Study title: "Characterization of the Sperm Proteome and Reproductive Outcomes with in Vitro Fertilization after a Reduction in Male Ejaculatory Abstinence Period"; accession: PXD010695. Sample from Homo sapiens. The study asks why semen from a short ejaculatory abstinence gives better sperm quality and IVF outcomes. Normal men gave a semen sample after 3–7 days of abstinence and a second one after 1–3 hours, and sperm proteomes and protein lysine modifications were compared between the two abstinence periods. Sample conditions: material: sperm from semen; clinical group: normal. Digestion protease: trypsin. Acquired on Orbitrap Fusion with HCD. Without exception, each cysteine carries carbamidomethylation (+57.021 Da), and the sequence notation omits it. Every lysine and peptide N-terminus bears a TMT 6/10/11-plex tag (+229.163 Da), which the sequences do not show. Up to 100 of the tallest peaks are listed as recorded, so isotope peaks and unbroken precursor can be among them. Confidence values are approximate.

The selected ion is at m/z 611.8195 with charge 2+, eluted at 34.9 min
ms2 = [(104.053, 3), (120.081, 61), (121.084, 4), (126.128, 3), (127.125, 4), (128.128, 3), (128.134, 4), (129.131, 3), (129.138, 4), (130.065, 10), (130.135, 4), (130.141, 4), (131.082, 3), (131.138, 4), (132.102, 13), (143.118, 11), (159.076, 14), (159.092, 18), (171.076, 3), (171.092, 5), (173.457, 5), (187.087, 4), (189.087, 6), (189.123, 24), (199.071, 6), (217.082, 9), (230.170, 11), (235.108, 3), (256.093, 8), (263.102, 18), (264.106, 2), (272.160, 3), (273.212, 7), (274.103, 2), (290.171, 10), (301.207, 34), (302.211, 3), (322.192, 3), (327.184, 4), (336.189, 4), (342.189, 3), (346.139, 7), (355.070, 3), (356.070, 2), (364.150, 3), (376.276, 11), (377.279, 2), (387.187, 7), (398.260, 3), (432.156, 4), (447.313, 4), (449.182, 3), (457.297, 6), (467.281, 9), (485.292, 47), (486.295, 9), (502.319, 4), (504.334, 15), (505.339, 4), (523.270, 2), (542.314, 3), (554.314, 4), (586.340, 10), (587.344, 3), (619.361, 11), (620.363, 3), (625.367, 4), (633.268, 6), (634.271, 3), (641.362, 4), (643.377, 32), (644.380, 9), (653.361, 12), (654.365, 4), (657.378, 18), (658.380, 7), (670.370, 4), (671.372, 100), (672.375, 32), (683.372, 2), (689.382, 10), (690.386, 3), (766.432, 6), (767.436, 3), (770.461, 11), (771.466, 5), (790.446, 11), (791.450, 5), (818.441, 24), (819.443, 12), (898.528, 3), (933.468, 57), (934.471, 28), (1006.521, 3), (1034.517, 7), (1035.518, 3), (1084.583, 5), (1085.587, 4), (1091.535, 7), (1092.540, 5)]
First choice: APSWFDTGL
Certainty: secure, 99%
Other candidates: none
Backbone bonds with an ion: 8 of 8
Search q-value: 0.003
Source protein: Alpha-crystallin B chain (CRYAB, P02511)
Protein's organism: Homo sapiens
Residues the ladder does not order: none
Fragment annotation: imm F at 120.081; imm F isotope at 121.084; tag reporter at 126.128; tag reporter at 127.125; tag reporter at 128.128; tag reporter at 128.134; tag reporter at 129.131; tag reporter at 129.138; tag reporter at 130.135; tag reporter at 130.141; int(TG-CO) at 131.082; tag reporter at 131.138; y1 at 132.102; int(TG) at 159.076; imm W at 159.092; int(DT-CO) at 189.087; y2 at 189.123; int(DT-H2O) at 199.071; int(DT) at 217.082; cleaved tag at 230.170; int(FD-CO) at 235.108; int(DTG-H2O) at 256.093; int(FD) at 263.102; int(FD) isotope at 264.106; y3-H2O at 272.160; a1 at 273.212; int(DTG) at 274.103; y3 at 290.171; b1 at 301.207; b1 isotope at 302.211; int(FDT-H2O) at 346.139; int(FDT) at 364.150; y4-H2O at 387.187; b2 at 398.260; int(WFD) at 449.182; a3 at 457.297; b3-H2O at 467.281; b3 at 485.292; b3 isotope at 486.295; int(PSWFD) at 633.268; int(PSWFD) isotope at 634.271; a4 at 643.377; a4 isotope at 644.380; b4-H2O at 653.361; b4-H2O isotope at 654.365; b4 at 671.372; b4 isotope at 672.375; a5 at 790.446; a5 isotope at 791.450; b5 at 818.441; b5 isotope at 819.443; b6 at 933.468; b6 isotope at 934.471; a7 at 1006.521; b7 at 1034.517; b7 isotope at 1035.518; b8 at 1091.535; b8 isotope at 1092.540